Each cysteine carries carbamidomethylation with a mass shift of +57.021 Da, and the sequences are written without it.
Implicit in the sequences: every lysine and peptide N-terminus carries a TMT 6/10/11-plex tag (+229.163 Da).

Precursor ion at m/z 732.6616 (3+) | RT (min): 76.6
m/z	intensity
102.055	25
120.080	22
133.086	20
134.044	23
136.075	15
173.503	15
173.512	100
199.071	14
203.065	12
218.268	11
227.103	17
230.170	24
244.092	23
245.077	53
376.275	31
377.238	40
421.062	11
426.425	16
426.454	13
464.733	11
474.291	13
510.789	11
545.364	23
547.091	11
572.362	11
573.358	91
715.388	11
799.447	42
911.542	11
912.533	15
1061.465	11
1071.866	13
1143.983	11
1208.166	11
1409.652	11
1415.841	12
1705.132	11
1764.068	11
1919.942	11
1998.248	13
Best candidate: FPVPELSDQEGDSSSEED [fairly confident]
Formula: C89[13C]4H139N20[15N]O40; Precursor mass error: +1.7 ppm; Bonds covered: 6 of 17; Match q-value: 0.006; Protein's organism: Homo sapiens; Neutral mass: 2194.963 Da
Ions assigned:
m/z 573.358: b3
m/z 245.077: y2-H2O
m/z 799.447: b5
m/z 377.238: b1
m/z 102.055: immonium E
m/z 230.170: intact tag
m/z 134.044: y1
m/z 545.364: a3
m/z 120.080: immonium F
m/z 912.533: b6
m/z 474.291: b2

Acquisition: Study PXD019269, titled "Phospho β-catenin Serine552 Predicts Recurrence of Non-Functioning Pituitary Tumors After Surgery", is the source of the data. Organism: Homo sapiens. Sample conditions: material: pituitary tumour tissue; clinical group: non-functioning pituitary tumour; extract: TiO2 phosphopeptide enrichment; tmt channels: non-invasive/non-recurrent (126), invasive (127, 129), recurrent (130); fraction: bRPLC fraction 3. The digesting enzyme was trypsin. Measured on LTQ Orbitrap (HCD).